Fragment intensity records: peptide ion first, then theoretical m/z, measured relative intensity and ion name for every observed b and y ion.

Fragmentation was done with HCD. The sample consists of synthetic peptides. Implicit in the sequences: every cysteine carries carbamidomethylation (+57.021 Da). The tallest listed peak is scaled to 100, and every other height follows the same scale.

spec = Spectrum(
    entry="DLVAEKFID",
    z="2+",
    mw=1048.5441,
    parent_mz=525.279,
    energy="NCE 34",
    data=[(134.045, 16.0, "y1"), (229.118, 100.0, "b2"), (247.129, 5.0, "y2"), (328.187, 18.0, "b3"), (394.197, 3.0, "y3"), (399.224, 5.0, "b4"), (411.224, 3.0, "y7^2+"), (522.292, 15.0, "y4"), (528.266, 6.0, "b5"), (651.335, 15.0, "y5"), (656.361, 3.0, "b6"), (722.372, 38.0, "y6"), (803.430, 17.0, "b7"), (821.440, 18.0, "y7"), (916.514, 1.0, "b8")]
)

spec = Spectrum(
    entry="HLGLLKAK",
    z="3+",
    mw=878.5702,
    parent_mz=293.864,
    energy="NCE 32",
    data=[(147.113, 34.0, "y1"), (218.150, 48.0, "y2"), (251.150, 100.0, "b2"), (308.172, 87.0, "b3"), (346.245, 27.0, "y3"), (421.256, 35.0, "b4"), (459.329, 10.0, "y4"), (534.340, 4.0, "b5")]
)

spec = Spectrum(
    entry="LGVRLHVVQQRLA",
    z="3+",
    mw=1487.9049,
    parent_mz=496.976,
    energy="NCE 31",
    data=[(171.113, 7.4, "b2"), (203.139, 5.6, "y2"), (308.182, 5.6, "y5^2+"), (338.716, 87.1, "b6^2+"), (357.716, 7.4, "y6^2+"), (359.240, 5.6, "y3"), (388.250, 77.8, "b7^2+"), (407.251, 5.6, "y7^2+"), (426.282, 7.4, "b4"), (437.785, 16.7, "b8^2+"), (475.780, 3.7, "y8^2+"), (487.299, 24.1, "y4"), (501.814, 9.3, "b9^2+"), (539.366, 3.7, "b5"), (565.843, 3.7, "b10^2+"), (610.373, 3.7, "y10^2+"), (615.357, 94.4, "y5"), (659.907, 13.0, "y11^2+"), (676.425, 88.9, "b6"), (688.418, 72.2, "y12^2+"), (714.426, 100.0, "y6"), (775.494, 14.8, "b7"), (813.494, 20.4, "y7"), (874.562, 3.7, "b8")]
)

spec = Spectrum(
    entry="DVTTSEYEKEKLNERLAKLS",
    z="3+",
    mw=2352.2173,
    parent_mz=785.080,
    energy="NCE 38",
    data=[(106.050, 4.8, "y1"), (215.103, 100.0, "b2"), (219.134, 19.0, "y2"), (316.150, 23.8, "b3"), (347.229, 14.3, "y3"), (687.451, 19.0, "y6"), (714.930, 19.0, "y12^2+"), (779.452, 9.5, "y13^2+"), (816.494, 14.3, "y7"), (860.983, 23.8, "y14^2+"), (925.505, 9.5, "y15^2+"), (930.537, 38.1, "y8"), (969.021, 23.8, "y16^2+"), (1019.544, 19.0, "y17^2+"), (1043.621, 42.8, "y9"), (1070.068, 23.8, "y18^2+"), (1171.716, 38.1, "y10"), (1300.758, 28.6, "y11"), (1428.853, 4.8, "y12")]
)

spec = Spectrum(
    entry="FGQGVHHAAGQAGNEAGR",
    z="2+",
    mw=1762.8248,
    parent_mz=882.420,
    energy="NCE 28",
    data=[(626.305, 66.7, "b6"), (638.300, 100.0, "y13^2+"), (763.363, 66.7, "b7"), (834.401, 33.3, "b8"), (859.402, 33.3, "y9"), (930.439, 66.7, "y10"), (1001.476, 66.7, "y11"), (1138.535, 100.0, "y12")]
)

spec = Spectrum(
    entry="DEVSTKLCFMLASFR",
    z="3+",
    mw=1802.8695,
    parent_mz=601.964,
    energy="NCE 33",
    data=[(175.119, 10.0, "y1"), (245.077, 100.0, "b2"), (322.187, 5.0, "y2"), (344.145, 9.0, "b3"), (409.219, 22.0, "y3"), (480.257, 67.0, "y4"), (593.341, 66.0, "y5"), (636.833, 23.0, "y10^2+"), (687.357, 13.0, "y11^2+"), (724.381, 32.0, "y6"), (730.873, 35.0, "y12^2+"), (773.404, 3.0, "b7"), (780.407, 26.0, "y13^2+"), (871.449, 30.0, "y7"), (933.435, 7.0, "b8"), (1031.480, 56.0, "y8"), (1080.503, 6.0, "b9"), (1144.564, 40.0, "y9"), (1211.543, 2.0, "b10"), (1272.659, 3.0, "y10")]
)